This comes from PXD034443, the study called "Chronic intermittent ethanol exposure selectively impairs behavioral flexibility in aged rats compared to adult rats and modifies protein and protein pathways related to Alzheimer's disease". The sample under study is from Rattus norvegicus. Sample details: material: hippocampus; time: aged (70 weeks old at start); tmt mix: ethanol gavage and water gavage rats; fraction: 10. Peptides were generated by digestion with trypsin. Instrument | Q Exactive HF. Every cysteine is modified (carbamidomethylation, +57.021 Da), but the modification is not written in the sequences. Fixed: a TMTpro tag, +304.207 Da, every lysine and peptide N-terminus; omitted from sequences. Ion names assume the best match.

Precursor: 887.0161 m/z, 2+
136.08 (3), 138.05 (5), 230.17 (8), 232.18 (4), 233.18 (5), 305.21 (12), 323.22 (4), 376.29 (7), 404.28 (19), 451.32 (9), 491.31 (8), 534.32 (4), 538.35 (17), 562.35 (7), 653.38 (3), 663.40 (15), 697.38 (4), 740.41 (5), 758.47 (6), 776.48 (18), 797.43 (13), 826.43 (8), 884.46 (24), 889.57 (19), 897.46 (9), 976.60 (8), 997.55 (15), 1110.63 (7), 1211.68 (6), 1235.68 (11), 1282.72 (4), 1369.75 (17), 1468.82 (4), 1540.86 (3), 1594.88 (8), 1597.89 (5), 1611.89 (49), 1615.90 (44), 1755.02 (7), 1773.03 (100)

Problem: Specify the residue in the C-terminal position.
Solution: The residue is lysine (K).

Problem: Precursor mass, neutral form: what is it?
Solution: It is 1772.018 Da, since (m/z − 1.00728) × 2 gives that value.

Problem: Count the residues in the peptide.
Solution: 12 amino acid residues.

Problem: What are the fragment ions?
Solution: 451.32 y1 | 538.35 y2 | 653.38 y3 | 740.41 y4 | 797.43 y5 | 884.46 y6 | 997.55 y7 | 1110.63 y8 | 1211.68 y9 | 1282.72 y10 | 1369.75 y11 | 404.28 b1 | 491.31 b2 | 562.35 b3 | 663.40 b4 | 776.48 b5 | 889.57 b6 | 976.60 b7 | 1235.68 b10 | 758.47 b5-18 | 376.29 a1 | 1773.03 prec | 305.21 intact tag

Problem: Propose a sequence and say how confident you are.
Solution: VSATLLSGSDSK
How sure: high
Close rivals: none in contention

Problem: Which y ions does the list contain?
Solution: y1, y2, y3, y4, y5, y6, y7, y8, y9, y10 and y11.

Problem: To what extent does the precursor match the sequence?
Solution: The theoretical value, m/z 887.0161, yields a relative error of 0.0 ppm.